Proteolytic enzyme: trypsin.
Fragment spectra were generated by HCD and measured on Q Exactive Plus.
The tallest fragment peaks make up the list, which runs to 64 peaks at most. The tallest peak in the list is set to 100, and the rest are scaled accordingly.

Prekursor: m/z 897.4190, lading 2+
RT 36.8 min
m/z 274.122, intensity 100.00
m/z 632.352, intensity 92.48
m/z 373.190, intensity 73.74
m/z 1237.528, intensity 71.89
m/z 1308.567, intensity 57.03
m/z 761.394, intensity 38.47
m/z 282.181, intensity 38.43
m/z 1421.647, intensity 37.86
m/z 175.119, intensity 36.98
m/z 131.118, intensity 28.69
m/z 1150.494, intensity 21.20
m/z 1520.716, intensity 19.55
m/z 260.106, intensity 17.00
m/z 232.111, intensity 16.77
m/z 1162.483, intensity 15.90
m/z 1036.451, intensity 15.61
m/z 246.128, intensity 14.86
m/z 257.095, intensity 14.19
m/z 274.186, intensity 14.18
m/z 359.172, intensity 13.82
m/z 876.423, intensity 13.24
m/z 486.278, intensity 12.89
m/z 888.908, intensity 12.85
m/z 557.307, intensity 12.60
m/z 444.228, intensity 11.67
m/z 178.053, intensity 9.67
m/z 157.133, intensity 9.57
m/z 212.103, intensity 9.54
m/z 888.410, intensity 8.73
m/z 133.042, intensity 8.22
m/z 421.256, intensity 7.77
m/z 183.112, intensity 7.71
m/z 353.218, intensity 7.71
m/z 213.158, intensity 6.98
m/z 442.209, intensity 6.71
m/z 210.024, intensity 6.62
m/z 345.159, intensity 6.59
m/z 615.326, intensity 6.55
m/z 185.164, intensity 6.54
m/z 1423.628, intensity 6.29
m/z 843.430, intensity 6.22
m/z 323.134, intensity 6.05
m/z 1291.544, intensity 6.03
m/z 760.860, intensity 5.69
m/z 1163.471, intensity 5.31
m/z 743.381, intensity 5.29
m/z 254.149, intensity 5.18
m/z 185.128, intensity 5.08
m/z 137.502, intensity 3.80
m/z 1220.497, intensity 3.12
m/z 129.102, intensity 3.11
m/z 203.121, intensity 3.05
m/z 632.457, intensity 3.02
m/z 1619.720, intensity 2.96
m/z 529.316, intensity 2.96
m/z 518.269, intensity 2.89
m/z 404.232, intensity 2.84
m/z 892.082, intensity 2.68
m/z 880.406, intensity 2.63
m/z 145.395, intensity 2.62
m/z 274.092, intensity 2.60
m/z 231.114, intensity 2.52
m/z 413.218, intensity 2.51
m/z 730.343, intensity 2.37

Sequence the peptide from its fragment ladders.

The precursor at m/z 897.4190 with charge 2+ has a neutral mass of 1792.823 Da.

Here is the y series, read from the C-terminus and starting from water plus a proton (19.018):
y1 175.119: +156.101 = R
y2 274.186: +99.067 = V
y3 421.256: +147.070 = F
y5 632.352: +211.096 = tentatively N + P, order unknown
y6 761.394: +129.042 = E
y7 876.423: +115.029 = D
y8 1036.451: +160.028 = C(+57.02)
y9 1150.494: +114.043 = N
y10 1237.528: +87.034 = S
y11 1308.567: +71.039 = A
y12 1421.647: +113.080 = L/I
y13 1520.716: +99.069 = V
How far from the last y ion to MH+? 273.11 = tentatively C(+57.02) + L/I, or S + W, order unknown

b series, N-terminal end first, starting from the mass of a proton (1.007):
b2 274.122: +273.115 = tentatively C(+57.02) + L/I, or S + W, order unknown
b3 373.190: +99.068 = V
b4 486.278: +113.088 = L/I
b5 557.307: +71.029 = A
b? 1162.483: +605.176 = a gap, left open
b? 1619.720: +457.237 = a gap, left open
The last b ion falls 156.10 short of MH+ minus water, which corresponds to R

Result: [273.115]VLASNC(+57.02)DE[211.096]FVR, incomplete where a mass is shown. Mass does not tell L from I, so L stands for either.

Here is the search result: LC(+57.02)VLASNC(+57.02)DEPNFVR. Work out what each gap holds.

273.115 = LC(+57.02) (calculated 273.115)
211.096 = PN (calculated 211.096)
Calculated mass 1792.824 Da; observed 1792.823 Da.

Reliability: confident
Labelled peaks: [(274.122, "b2"), (632.352, "y5"), (373.190, "b3"), (1237.528, "y10"), (1308.567, "y11"), (761.394, "y6"), (1421.647, "y12"), (175.119, "y1"), (1150.494, "y9"), (1520.716, "y13"), (260.106, "int. C(+57.02)V"), (232.111, "int. C(+57.02)V-CO"), (1162.483, "b10"), (1036.451, "y8"), (246.128, "a2"), (274.186, "y2"), (359.172, "int. PNF"), (876.423, "y7"), (486.278, "b4"), (888.908, "parent-NH3^2"), (557.307, "b5"), (444.228, "int. C(+57.02)VLA"), (157.133, "int. LA-CO"), (212.103, "int. PN"), (888.410, "parent-H2O^2"), (133.042, "imm C(cam)"), (421.256, "y3"), (213.158, "int. VL"), (615.326, "y5-NH3"), (185.164, "int. VL-CO"), (1291.544, "y11-NH3"), (760.860, "y13^2"), (743.381, "y6-H2O"), (185.128, "int. LA"), (1220.497, "y10-NH3"), (1619.720, "b14"), (529.316, "a5"), (518.269, "y4-NH3"), (404.232, "y3-NH3")]